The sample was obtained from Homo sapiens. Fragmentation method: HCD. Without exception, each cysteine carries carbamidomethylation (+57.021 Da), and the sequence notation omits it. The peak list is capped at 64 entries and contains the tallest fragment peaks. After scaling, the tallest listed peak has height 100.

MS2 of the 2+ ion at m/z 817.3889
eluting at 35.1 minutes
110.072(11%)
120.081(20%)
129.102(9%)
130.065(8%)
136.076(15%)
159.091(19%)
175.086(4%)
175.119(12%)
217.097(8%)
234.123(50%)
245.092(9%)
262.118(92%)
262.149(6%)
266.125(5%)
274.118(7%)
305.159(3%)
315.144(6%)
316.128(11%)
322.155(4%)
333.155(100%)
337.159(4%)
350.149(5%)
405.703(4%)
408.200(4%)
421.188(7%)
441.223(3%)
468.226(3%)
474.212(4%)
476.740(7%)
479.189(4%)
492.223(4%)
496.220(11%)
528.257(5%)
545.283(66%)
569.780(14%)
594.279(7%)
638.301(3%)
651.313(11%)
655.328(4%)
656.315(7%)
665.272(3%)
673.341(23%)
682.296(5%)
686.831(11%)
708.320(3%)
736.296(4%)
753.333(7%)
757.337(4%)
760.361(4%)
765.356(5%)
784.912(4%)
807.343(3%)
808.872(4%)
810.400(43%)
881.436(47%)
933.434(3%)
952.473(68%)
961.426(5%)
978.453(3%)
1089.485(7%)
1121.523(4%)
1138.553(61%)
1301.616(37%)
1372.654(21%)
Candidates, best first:
- NFAYWAAHQPWSR	0.99
Modifications: none; Calculated mass: 1632.7586 Da; Precursor mass error: +2.8 ppm; Matched intensity: 93%; Bond coverage: 11 of 12; Species: Homo sapiens; Order taken from the database: P10-W11
Ions assigned: 175.119 is y1, 262.149 is y2, 545.283 is y4, 673.341 is y5, 810.400 is y6, 405.703 is y6^2, 881.436 is y7, 441.223 is y7^2, 952.473 is y8, 476.740 is y8^2, 1138.553 is y9, 569.780 is y9^2, 1301.616 is y10, 651.313 is y10^2, 1372.654 is y11, 686.831 is y11^2, 760.361 is y12^2, 262.118 is b2, 333.155 is b3, 496.220 is b4, 682.296 is b5, 753.333 is b6, 961.426 is b8, 1089.485 is b9, 528.257 is y4-NH3, 655.328 is y5-H2O, 656.315 is y5-NH3, 468.226 is y8-NH3^2, 1121.523 is y9-NH3, 245.092 is b2-NH3, 315.144 is b3-H2O, 316.128 is b3-NH3, 479.189 is b4-NH3, 665.272 is b5-NH3, 807.343 is b7-NH3, 234.123 is a2, 305.159 is a3, 933.434 is a8, 808.872 is precursor-NH3^2, 266.125 is internal-HQ, 274.118 is internal-WS, 322.155 is internal-YW-CO, 337.159 is internal-AHQ, 350.149 is internal-YW, 408.200 is internal-AAHQ, 421.188 is internal-AYW, 492.223 is internal-AYWA, 110.072 is immonium H, 120.081 is immonium F, 136.076 is immonium Y, 159.091 is immonium W